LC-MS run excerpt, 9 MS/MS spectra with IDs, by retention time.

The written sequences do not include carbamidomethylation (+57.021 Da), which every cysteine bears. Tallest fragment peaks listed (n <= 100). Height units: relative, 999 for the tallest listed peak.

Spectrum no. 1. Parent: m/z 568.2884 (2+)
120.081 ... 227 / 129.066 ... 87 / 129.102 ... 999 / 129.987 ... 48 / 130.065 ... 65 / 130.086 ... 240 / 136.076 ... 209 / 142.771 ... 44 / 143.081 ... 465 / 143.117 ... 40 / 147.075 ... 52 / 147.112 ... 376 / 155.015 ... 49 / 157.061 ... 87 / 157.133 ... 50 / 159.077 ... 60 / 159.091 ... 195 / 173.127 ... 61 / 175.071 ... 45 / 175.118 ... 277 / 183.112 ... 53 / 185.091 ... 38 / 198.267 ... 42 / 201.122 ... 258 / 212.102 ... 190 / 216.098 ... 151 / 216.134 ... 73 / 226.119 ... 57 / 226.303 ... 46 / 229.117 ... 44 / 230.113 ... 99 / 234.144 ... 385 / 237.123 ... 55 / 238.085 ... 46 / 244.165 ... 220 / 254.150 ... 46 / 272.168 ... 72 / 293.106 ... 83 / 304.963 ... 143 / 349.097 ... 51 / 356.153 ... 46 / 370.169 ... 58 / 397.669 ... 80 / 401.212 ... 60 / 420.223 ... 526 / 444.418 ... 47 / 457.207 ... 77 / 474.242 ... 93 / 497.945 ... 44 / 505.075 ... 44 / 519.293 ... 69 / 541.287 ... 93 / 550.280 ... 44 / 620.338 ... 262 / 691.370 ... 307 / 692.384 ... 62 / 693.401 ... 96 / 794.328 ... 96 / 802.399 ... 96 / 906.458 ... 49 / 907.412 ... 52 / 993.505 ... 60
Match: AASSQATVWSK
Certainty: 0.99
PTMs: none
Formula: C49H78N14O17
Theoretical neutral mass: 1134.5669 Da
Mass error: -4.1 ppm
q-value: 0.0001
Measured neutral mass: 1134.562 Da
Fragment assignments: 129.102 -> y1-H2O, 420.223 -> y3, 143.081 -> b2, 234.144 -> y2, 147.112 -> y1, 691.370 -> y6, 620.338 -> y5, 201.122 -> int. TV, 130.086 -> y1-NH3, 159.091 -> immonium W, 212.102 -> b3-H2O, 216.098 -> int. SQ, 230.113 -> b3, 802.399 -> y7-NH3, 157.061 -> int. SS-H2O, 216.134 -> y2-H2O, 519.293 -> y4, 173.127 -> int. TV-CO, 159.077 -> int. AS, 993.505 -> y9, 401.212 -> y7-H2O²⁺, 183.112 -> int. TV-H2O, 147.075 -> int. SS-CO, 906.458 -> y8, 175.071 -> int. SS

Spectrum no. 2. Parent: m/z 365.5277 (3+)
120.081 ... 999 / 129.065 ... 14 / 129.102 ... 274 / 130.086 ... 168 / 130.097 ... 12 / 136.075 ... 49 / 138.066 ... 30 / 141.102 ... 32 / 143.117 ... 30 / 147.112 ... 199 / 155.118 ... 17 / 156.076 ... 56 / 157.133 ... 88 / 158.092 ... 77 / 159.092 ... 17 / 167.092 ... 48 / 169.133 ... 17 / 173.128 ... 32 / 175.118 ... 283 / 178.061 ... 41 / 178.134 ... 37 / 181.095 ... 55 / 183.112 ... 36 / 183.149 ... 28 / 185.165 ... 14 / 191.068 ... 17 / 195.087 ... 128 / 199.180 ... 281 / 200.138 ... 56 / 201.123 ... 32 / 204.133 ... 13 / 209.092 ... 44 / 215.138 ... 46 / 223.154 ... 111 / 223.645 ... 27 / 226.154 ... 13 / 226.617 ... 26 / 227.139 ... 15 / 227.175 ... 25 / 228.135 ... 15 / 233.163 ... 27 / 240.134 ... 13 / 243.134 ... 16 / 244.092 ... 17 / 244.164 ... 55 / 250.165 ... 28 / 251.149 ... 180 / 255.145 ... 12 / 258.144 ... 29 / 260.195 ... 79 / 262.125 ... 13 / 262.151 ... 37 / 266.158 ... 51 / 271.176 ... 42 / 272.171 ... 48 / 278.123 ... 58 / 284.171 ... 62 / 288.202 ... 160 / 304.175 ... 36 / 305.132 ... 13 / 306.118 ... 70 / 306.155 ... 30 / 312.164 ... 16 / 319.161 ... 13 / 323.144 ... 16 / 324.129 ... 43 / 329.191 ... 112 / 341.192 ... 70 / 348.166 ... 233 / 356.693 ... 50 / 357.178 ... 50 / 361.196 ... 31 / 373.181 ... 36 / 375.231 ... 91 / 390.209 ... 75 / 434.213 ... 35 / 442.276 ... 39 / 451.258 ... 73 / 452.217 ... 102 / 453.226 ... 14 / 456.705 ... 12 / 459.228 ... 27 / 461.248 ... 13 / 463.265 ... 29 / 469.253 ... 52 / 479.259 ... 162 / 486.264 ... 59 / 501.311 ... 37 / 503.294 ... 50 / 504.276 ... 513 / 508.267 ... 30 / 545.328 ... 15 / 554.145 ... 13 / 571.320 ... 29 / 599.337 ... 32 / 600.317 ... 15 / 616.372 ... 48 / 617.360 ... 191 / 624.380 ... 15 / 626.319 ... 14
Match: HLDLFQGHK
Certainty: 0.99
PTMs: none
Formula: C50H75N15O13
Theoretical neutral mass: 1093.5669 Da
Mass error: -5.1 ppm
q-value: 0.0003
Measured neutral mass: 1093.561 Da
Fragment assignments: 120.081 -> immonium F, 129.102 -> y1-H2O, 348.166 -> b3-H2O, 147.112 -> y1, 251.149 -> b2, 130.086 -> y1-NH3, 479.259 -> b4, 223.154 -> a2, 341.192 -> y3, 284.171 -> y2, 469.253 -> y4, 266.158 -> y2-H2O, 356.693 -> y6-NH3²⁺, 226.617 -> y4-NH3²⁺, 323.144 -> int. QGH, 626.319 -> b5, 461.248 -> b4-H2O, 240.134 -> b4²⁺

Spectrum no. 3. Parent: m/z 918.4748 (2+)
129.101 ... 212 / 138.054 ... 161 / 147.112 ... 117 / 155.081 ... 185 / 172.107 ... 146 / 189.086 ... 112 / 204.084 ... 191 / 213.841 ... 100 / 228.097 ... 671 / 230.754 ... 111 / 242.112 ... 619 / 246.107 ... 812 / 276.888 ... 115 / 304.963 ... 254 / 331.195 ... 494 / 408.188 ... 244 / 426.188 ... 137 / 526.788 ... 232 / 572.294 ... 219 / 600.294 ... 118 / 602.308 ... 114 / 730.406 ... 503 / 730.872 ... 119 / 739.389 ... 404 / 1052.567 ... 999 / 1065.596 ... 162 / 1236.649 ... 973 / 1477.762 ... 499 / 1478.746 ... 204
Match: TSGLPGSPSPGPAPQATSVK
Certainty: 0.90
PTMs: none
Formula: C79H130N22O28
Theoretical neutral mass: 1834.9425 Da
Mass error: -4.1 ppm
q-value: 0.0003
Measured neutral mass: 1834.935 Da
Fragment assignments: 1052.567 -> y11, 1236.649 -> y13, 246.107 -> b3, 228.097 -> b3-H2O, 242.112 -> int. PGS, 730.406 -> y7, 1477.762 -> y16, 739.389 -> y16²⁺, 526.788 -> y11²⁺, 129.101 -> y1-H2O, 155.081 -> int. PG, 730.872 -> y16-NH3²⁺, 600.294 -> b7, 147.112 -> y1, 189.086 -> b2

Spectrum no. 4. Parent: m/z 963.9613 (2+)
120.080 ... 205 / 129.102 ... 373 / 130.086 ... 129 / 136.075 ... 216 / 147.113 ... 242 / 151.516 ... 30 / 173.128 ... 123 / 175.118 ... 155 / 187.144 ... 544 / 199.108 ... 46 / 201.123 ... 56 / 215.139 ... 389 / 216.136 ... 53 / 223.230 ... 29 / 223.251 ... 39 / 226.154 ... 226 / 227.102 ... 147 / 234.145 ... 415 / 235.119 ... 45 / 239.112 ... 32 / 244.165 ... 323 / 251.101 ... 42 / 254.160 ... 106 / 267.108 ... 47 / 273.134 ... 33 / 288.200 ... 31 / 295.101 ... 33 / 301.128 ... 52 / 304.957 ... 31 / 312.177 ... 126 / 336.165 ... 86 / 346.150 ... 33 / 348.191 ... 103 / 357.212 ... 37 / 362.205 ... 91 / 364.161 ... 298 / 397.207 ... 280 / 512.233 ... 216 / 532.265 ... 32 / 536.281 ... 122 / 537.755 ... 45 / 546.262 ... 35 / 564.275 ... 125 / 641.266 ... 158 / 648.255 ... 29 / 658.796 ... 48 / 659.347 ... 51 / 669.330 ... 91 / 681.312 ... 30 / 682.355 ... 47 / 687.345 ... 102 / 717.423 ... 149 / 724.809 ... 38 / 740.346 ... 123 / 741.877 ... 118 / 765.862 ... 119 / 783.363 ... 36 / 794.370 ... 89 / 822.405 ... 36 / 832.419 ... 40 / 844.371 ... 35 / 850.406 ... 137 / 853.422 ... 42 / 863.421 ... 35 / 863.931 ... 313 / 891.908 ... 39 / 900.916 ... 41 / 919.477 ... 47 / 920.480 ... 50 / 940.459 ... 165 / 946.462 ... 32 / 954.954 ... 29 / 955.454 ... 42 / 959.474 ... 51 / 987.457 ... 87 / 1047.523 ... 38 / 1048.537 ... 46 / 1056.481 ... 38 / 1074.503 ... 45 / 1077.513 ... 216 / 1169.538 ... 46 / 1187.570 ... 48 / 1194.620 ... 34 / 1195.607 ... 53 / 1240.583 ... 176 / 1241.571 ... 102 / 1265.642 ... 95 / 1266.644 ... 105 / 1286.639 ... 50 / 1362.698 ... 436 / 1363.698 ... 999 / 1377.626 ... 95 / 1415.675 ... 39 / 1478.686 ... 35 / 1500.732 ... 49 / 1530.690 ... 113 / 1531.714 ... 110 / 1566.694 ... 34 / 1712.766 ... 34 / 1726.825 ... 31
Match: TLFSTHYHSLVEDYSK
Certainty: 0.99
PTMs: none
Formula: C88H127N21O28
Theoretical neutral mass: 1925.9159 Da
Mass error: -4.1 ppm
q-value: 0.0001
Measured neutral mass: 1925.908 Da
Fragment assignments: 187.144 -> a2, 234.145 -> y2, 215.139 -> b2, 129.102 -> y1-H2O, 397.207 -> y3, 147.113 -> y1, 512.233 -> y4, 1077.513 -> y9, 136.075 -> immonium Y, 120.080 -> immonium F, 1240.583 -> y10, 940.459 -> y8, 641.266 -> y5, 850.406 -> b7, 130.086 -> y1-NH3, 740.346 -> y6, 173.128 -> int. SL-CO, 765.862 -> b13²⁺, 348.191 -> int. LFS, 687.345 -> b6, 1377.626 -> y11, 669.330 -> b6-H2O, 362.205 -> b3, 987.457 -> b8, 201.123 -> int. SL, 216.136 -> y2-H2O, 301.128 -> int. HY, 959.474 -> a8, 659.347 -> a6, 1286.639 -> b11, 1187.570 -> b10, 1074.503 -> b9, 537.755 -> b9²⁺, 955.454 -> p-NH3²⁺, 251.101 -> int. YS, 853.422 -> y7, 1415.675 -> b12, 1056.481 -> b9-H2O, 783.363 -> y13²⁺, 1478.686 -> y12, 1712.766 -> y14, 273.134 -> int. HY-CO, 239.112 -> int. TH, 954.954 -> p-H2O²⁺

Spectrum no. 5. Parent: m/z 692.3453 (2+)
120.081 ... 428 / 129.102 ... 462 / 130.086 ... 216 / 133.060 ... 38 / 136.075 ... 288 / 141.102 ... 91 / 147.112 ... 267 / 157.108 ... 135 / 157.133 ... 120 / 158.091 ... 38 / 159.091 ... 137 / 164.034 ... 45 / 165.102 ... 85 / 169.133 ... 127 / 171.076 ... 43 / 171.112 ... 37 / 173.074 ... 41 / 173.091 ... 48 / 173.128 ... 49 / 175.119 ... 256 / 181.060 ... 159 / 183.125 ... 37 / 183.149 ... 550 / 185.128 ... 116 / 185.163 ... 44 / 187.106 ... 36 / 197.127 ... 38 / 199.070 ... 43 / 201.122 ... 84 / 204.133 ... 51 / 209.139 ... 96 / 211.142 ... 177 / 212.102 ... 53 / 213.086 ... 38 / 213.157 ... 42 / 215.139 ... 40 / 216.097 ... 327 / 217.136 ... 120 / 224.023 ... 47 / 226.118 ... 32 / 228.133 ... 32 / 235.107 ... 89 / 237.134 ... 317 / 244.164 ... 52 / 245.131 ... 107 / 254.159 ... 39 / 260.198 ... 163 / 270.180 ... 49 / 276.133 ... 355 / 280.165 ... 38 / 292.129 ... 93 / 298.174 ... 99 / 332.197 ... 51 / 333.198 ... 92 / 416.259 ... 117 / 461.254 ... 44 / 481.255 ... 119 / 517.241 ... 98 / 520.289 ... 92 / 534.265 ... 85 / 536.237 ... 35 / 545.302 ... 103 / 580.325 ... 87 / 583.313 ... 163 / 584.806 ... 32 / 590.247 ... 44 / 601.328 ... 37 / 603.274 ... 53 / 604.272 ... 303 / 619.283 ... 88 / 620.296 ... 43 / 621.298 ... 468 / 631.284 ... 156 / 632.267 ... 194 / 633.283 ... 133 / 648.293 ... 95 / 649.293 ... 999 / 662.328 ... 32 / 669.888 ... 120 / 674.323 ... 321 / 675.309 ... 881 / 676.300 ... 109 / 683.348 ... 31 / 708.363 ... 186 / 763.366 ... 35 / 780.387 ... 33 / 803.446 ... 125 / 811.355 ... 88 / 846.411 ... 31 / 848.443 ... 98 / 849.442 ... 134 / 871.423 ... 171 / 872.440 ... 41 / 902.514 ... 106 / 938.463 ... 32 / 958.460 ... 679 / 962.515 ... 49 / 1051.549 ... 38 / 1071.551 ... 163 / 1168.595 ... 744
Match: SQPLSYYEAAVR
Certainty: 0.99
PTMs: none
Formula: C62H94N16O20
Theoretical neutral mass: 1382.6830 Da
Mass error: -5.0 ppm
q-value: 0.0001
Measured neutral mass: 1382.676 Da
Fragment assignments: 1168.595 -> y10, 958.460 -> y8, 216.097 -> b2, 136.075 -> immonium Y, 175.119 -> y1, 708.363 -> y6, 871.423 -> y7, 1071.551 -> y9, 157.108 -> y1-H2O, 416.259 -> y4, 545.302 -> y5, 298.174 -> int. PLS, 199.070 -> b2-NH3, 280.165 -> int. PLS-H2O, 158.091 -> y1-NH3, 584.806 -> y10²⁺, 683.348 -> p-H2O²⁺

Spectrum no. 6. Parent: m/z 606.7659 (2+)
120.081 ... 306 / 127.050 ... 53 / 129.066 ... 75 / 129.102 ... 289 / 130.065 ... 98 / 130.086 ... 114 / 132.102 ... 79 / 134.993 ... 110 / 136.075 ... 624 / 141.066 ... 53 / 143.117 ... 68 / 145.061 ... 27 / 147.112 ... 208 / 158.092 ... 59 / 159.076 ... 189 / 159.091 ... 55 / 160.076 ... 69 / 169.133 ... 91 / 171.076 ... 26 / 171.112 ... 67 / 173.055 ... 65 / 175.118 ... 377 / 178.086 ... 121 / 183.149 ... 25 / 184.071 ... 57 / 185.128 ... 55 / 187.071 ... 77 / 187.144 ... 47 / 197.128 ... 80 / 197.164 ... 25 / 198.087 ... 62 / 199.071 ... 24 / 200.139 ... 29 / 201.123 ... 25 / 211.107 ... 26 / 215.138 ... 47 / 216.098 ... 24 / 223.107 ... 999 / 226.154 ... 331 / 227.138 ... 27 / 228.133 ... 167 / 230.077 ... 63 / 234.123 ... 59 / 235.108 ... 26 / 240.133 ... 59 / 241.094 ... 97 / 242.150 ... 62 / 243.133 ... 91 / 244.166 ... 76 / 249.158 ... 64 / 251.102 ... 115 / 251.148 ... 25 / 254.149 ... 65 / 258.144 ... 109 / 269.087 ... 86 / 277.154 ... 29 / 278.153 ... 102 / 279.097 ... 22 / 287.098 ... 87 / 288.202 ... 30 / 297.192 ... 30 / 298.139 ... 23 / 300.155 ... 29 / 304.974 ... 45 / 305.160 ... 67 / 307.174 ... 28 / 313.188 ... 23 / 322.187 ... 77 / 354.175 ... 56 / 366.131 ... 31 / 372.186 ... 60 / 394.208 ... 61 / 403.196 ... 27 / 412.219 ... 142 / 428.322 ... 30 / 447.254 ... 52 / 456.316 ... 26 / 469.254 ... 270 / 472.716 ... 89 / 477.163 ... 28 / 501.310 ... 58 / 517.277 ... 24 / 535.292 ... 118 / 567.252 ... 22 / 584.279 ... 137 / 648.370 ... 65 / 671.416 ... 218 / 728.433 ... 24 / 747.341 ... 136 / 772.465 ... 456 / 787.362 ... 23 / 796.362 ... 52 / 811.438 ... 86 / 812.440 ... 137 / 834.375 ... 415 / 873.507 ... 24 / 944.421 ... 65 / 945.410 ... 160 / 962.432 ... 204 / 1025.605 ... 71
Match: SYQSYDFFR
Certainty: 0.99
PTMs: none
Formula: C57H73N13O17
Theoretical neutral mass: 1211.5247 Da
Mass error: -6.2 ppm
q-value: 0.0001
Measured neutral mass: 1211.517 Da
Fragment assignments: 223.107 -> a2, 136.075 -> immonium Y, 834.375 -> y6, 175.118 -> y1, 120.081 -> immonium F, 469.254 -> y3, 962.432 -> y7, 945.410 -> y7-NH3, 584.279 -> y4, 747.341 -> y5, 251.102 -> b2, 472.716 -> y7-H2O²⁺, 322.187 -> y2, 305.160 -> y2-NH3, 944.421 -> y7-H2O, 158.092 -> y1-NH3, 366.131 -> int. SYD, 567.252 -> y4-NH3
Probably co-isolated: GDGGIYIGSIMK, charge 2, m/z 605.81; its peaks: 147.112 -> y1, 173.055 -> b2, 230.077 -> b3, 278.153 -> y2, 287.098 -> b4, 535.292 -> y5, 648.370 -> y6, 811.438 -> y7

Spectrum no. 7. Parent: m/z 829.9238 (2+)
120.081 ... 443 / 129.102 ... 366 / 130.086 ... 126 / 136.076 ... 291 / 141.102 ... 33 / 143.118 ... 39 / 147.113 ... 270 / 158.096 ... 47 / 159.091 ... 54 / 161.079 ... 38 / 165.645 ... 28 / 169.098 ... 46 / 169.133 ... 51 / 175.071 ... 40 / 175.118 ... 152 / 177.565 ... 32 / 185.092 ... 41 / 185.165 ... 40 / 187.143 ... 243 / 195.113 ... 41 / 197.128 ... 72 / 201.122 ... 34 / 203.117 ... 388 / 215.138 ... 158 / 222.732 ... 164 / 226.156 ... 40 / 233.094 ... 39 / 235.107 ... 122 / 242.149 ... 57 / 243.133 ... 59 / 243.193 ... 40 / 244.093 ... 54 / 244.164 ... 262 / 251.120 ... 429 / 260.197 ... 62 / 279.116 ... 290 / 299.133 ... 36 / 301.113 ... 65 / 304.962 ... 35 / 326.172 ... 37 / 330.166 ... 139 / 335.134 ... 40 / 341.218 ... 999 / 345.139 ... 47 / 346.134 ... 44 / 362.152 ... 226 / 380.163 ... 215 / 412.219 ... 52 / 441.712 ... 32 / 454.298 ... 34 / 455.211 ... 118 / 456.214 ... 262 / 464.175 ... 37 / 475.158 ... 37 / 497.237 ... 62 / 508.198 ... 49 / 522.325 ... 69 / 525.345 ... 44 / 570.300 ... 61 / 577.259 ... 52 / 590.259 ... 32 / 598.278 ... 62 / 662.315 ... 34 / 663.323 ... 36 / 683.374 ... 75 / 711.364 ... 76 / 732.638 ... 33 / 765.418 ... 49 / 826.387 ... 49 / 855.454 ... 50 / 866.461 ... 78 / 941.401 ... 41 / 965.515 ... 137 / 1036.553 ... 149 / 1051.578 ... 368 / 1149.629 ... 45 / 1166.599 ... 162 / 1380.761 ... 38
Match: FMTLDPVSQDALPPK
Certainty: 0.99
PTMs: none
Formula: C75H119N17O23S
Theoretical neutral mass: 1657.8385 Da
Mass error: -3.3 ppm
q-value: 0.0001
Measured neutral mass: 1657.833 Da
Fragment assignments: 341.218 -> y3, 120.081 -> immonium F, 251.120 -> a2, 1051.578 -> y10, 129.102 -> y1-H2O, 279.116 -> b2, 147.113 -> y1, 244.164 -> y2, 187.143 -> int. TL-CO, 362.152 -> b3-H2O, 380.163 -> b3, 1166.599 -> y11, 215.138 -> int. TL, 330.166 -> int. TLD, 130.086 -> y1-NH3, 197.128 -> int. PV, 598.278 -> int. PVSQDA, 244.093 -> int. QD, 412.219 -> int. PVSQ, 169.133 -> int. PV-CO, 855.454 -> y8, 525.345 -> y5, 195.113 -> int. PP, 226.156 -> y2-H2O, 233.094 -> int. MT, 326.172 -> int. LDP, 454.298 -> y4, 590.259 -> b5-H2O

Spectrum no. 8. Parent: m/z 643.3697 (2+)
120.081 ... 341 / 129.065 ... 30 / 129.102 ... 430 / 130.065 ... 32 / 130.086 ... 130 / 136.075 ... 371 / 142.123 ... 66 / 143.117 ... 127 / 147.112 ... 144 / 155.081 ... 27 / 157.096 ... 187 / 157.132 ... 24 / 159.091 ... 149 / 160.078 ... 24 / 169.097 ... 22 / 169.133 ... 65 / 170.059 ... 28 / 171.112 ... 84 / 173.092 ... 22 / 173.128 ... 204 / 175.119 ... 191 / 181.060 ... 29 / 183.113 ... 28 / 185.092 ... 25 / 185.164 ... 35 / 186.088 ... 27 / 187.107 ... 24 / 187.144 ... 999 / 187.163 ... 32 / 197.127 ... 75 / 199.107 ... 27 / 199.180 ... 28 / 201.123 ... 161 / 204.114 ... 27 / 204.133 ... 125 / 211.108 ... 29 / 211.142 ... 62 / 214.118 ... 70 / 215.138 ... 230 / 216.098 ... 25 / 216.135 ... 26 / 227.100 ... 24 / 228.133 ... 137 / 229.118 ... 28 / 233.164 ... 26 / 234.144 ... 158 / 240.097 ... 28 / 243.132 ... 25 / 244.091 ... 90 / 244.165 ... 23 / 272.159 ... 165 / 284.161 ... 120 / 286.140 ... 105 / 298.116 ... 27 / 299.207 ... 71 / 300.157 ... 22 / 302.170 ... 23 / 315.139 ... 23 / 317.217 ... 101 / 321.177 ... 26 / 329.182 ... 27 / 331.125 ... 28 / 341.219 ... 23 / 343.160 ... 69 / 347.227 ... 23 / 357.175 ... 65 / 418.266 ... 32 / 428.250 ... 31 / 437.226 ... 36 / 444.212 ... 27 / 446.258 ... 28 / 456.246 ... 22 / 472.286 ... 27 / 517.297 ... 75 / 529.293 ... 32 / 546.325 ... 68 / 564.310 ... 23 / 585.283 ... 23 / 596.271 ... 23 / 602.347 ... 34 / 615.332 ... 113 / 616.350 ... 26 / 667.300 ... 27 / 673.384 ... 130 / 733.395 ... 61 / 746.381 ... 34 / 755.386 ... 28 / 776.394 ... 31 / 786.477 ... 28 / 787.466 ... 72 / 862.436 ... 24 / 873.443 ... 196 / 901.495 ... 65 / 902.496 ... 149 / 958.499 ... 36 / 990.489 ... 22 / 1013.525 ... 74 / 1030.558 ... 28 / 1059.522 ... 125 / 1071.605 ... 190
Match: TIGLDIGVAEIGK
Certainty: 0.99
PTMs: none
Formula: C57H100N14O19
Theoretical neutral mass: 1284.7289 Da
Mass error: -3.2 ppm
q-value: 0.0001
Measured neutral mass: 1284.725 Da
Fragment assignments: 187.144 -> a2, 129.102 -> y1-H2O, 215.138 -> b2, 1071.605 -> y11, 272.159 -> b3, 147.112 -> y1, 228.133 -> int. GVA, 130.086 -> y1-NH3, 673.384 -> y7, 204.133 -> y2, 286.140 -> int. GLD, 317.217 -> y3, 197.127 -> b2-H2O, 517.297 -> y5, 299.207 -> y3-H2O, 357.175 -> int. GVAE, 901.495 -> y9, 428.250 -> y4-H2O, 446.258 -> y4, 786.477 -> y8, 187.107 -> y2-NH3, 341.219 -> int. IGVA, 244.165 -> a3
Probably co-isolated: GVVQDLQQAISK, charge 2, m/z 643.36; its peaks: 157.096 -> b2, 234.144 -> y2, 347.227 -> y3, 418.266 -> y4, 546.325 -> y5, 787.466 -> y7, 902.496 -> y8

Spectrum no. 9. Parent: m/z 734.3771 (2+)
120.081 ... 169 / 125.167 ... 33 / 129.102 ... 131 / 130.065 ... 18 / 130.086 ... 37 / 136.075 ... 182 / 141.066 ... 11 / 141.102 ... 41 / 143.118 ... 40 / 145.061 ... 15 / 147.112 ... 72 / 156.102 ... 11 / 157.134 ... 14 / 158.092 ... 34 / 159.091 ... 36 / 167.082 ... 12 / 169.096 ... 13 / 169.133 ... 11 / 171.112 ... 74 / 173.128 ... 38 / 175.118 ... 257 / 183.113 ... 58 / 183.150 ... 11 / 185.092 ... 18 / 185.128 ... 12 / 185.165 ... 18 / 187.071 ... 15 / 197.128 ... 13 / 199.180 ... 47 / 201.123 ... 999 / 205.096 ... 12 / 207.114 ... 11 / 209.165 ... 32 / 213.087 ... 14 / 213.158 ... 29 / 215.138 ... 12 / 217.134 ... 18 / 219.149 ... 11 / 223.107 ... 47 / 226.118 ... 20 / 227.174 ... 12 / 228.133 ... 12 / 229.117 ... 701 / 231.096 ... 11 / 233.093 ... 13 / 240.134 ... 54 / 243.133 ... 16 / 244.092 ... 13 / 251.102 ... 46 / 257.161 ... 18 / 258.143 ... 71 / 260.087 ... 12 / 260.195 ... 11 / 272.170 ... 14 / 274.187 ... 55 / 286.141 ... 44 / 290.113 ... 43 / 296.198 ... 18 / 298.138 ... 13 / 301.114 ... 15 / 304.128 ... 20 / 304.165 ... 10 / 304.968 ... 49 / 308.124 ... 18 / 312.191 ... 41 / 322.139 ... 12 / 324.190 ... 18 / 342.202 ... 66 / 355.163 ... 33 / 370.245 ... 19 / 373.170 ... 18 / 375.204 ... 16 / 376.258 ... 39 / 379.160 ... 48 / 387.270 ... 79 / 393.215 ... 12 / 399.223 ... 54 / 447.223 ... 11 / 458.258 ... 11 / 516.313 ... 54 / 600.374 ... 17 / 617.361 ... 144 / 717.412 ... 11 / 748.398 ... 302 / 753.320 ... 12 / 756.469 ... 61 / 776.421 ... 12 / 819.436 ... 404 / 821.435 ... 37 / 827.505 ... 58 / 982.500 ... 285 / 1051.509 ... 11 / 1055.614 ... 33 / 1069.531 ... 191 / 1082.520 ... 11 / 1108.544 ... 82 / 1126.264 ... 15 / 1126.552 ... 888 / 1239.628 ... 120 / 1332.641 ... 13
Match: DLIGSYAMTELVR
Certainty: 0.99
PTMs: none
Formula: C64H106N16O21S
Theoretical neutral mass: 1466.7439 Da
Mass error: -2.9 ppm
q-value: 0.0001
Measured neutral mass: 1466.740 Da
Fragment assignments: 201.123 -> a2, 1126.552 -> y10, 229.117 -> b2, 819.436 -> y7, 748.398 -> y6, 982.500 -> y8, 175.118 -> y1, 1069.531 -> y9, 136.075 -> immonium Y, 617.361 -> y5, 1239.628 -> y11, 1108.544 -> y10-H2O, 387.270 -> y3, 171.112 -> int. IG, 258.143 -> int. IGS, 342.202 -> b3, 274.187 -> y2, 399.223 -> b4, 240.134 -> int. IGS-H2O, 516.313 -> y4, 379.160 -> int. GSYA, 199.180 -> int. LI-CO, 223.107 -> int. SY-CO, 251.102 -> int. SY, 290.113 -> int. GSY-H2O, 143.118 -> int. IG-CO, 158.092 -> y1-NH3, 213.158 -> int. LV, 304.128 -> int. SYA-H2O, 370.245 -> y3-NH3, 257.161 -> y2-NH3, 308.124 -> int. GSY, 185.165 -> int. LV-CO, 324.190 -> b3-H2O, 243.133 -> int. EL, 145.061 -> int. GS, 213.087 -> int. TE-H2O, 233.093 -> int. MT, 227.174 -> int. LI, 215.138 -> int. EL-CO, 322.139 -> int. SYA, 231.096 -> int. TE

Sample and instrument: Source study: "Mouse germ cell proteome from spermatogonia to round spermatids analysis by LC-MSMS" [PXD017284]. The origin of the sample is Mus musculus. Proteomic profiling of mouse male germ cells isolated at nine sub-stages of spermatogenesis, from spermatogonia through meiosis to round spermatids. Each sample's peptides were split into five high-pH fractions and each fraction was analysed three times. Enzymatic digestion was performed using trypsin. Precursors were fragmented using HCD; instrument: Q Exactive HF.